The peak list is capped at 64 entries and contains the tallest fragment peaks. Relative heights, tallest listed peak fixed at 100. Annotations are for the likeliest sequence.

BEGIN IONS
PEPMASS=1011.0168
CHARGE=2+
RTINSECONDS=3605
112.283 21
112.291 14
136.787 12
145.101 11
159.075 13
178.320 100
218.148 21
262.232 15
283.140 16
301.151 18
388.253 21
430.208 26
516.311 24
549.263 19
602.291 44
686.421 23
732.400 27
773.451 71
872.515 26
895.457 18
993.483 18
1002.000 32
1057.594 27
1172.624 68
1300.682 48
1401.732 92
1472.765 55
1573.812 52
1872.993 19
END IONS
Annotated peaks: y2 +AK 218.148 | y4 +GI 388.253 | y5 +Q 516.311 | y7 +GL 686.421 | y8 +S 773.451 | y9 +V 872.515 | y11 +NA 1057.594 | y12 +D 1172.624 | y13 +Q 1300.682 | y14 +T 1401.732 | y15 +A 1472.765 | y16 +T 1573.812 | b4 301.151 | b6 +FT 549.263 | b4-18 283.140 | b5-18 430.208 | b7-18 602.291 | prec-18(2+) 1002.000 | internal GT 159.075
Candidates, best first:
1. AAGTFTATQDNAVSGLQGIAK [99%]
PTMs: none | Calculated monoisotopic mass: 2020.0225 Da | Explained intensity: 73% | Cleavages seen: 13 of 20 | Observed mass: 2020.019 Da | Peptide ends: one end was not made by the enzyme | Stretches of unproven order: A1-T4, N11-A12, G15-L16, G18-I19, A20-K21

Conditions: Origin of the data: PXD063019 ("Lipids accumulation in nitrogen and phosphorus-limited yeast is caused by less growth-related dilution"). Species in the dataset: Yarrowia lipolytica and Rhodotorula toruloides. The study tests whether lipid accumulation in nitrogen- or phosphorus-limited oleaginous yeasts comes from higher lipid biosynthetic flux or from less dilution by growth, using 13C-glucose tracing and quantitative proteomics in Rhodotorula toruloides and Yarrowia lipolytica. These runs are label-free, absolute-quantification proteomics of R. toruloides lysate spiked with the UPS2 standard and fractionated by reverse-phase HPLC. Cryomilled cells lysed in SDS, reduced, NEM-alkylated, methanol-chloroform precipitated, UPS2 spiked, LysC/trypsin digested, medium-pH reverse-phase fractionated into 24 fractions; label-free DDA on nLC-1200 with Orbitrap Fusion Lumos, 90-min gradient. Conditions of this sample: strain: IFO0880; material: cells; method: label-free data-dependent acquisition, Orbitrap Fusion Lumos. Proteins were cut into peptides with trypsin. Fragmented using HCD.